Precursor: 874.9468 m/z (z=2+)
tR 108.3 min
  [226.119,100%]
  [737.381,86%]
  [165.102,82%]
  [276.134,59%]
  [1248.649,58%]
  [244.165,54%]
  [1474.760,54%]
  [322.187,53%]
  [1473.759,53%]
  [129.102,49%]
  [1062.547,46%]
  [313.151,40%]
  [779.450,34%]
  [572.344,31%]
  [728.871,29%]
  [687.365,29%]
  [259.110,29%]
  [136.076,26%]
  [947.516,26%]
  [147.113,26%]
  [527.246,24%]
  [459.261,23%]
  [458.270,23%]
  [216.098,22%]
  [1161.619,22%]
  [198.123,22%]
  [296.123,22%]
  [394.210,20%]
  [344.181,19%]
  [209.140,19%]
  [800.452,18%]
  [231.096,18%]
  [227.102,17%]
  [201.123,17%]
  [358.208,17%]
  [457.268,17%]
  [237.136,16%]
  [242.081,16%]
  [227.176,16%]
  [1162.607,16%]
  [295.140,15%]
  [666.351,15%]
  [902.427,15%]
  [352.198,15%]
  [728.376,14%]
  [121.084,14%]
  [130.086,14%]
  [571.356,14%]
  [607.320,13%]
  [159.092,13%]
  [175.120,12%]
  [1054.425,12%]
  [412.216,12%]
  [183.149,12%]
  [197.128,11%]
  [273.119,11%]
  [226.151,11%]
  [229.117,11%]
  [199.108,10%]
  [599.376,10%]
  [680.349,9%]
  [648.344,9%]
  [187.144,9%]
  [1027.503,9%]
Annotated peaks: 129.102 -> y1-H2O | 130.086 -> y1-NH3 | 147.113 -> y1 | 244.165 -> y2 | 259.110 -> b2-NH3 | 276.134 -> b2 | 295.140 -> int PQS-H2O | 313.151 -> int PQS | 358.208 -> y3 | 412.216 -> int PQSV | 459.261 -> y4 | 527.246 -> int PQSVD | 572.344 -> y5 | 680.349 -> y12-NH3^2 | 687.365 -> y6 | 728.376 -> y13-H2O^2 | 728.871 -> y13-NH3^2 | 737.381 -> y13^2 | 800.452 -> y7 | 947.516 -> y8 | 1062.547 -> y9 | 1161.619 -> y10 | 1248.649 -> y11 | 1473.759 -> y13 | 1474.760 -> y13+i
Leading candidate: FQPQSVDFLDITNPK 0.99
PTMs: none
Elemental formula: C80H121N19O25
Theoretical neutral mass: 1747.8781 Da
Precursor error: +0.5 ppm
Bonds covered: 12 of 14
Precursor neutral mass: 1747.879 Da
Stretches of unproven order: F1-Q2, P3-Q4

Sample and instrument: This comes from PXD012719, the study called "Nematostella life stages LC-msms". The sample was sourced from Nematostella vectensis. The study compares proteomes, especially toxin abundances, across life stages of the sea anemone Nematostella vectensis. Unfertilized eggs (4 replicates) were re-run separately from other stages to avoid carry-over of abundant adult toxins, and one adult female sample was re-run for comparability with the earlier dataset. The proteins underwent trypsin digestion. Recorded with HCD fragmentation (instrument: Q Exactive).